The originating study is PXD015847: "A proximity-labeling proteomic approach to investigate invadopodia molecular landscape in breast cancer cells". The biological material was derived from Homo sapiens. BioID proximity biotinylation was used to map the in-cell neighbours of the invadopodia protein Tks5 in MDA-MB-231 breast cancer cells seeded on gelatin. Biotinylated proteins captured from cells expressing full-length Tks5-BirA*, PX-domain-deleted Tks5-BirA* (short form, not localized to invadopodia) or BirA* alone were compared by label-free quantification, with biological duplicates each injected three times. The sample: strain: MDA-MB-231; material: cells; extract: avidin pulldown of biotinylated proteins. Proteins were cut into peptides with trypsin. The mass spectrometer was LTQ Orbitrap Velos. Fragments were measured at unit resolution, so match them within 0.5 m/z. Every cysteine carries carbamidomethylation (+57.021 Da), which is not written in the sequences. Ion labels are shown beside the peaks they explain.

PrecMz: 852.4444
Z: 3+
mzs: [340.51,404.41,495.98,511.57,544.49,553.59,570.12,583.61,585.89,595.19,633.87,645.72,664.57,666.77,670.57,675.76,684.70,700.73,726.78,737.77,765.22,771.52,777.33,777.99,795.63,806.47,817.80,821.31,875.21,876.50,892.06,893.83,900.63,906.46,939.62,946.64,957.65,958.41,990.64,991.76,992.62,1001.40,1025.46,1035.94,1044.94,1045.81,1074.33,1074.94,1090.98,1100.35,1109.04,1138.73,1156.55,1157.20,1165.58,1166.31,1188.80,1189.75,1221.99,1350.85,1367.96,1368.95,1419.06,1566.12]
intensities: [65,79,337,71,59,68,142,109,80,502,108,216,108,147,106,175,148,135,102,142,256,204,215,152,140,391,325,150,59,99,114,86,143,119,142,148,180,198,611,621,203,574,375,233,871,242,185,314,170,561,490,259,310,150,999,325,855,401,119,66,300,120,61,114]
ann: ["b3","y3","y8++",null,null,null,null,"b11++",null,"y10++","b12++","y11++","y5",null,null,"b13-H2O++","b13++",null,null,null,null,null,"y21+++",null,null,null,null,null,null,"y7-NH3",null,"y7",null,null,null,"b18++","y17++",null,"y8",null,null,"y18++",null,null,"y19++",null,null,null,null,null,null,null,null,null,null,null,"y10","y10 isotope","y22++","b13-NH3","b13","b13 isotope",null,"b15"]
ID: LIIQSSN(deam)GHITTTPTPTQFLCPK, possible, 60%
Precursor neutral mass: 2554.311 Da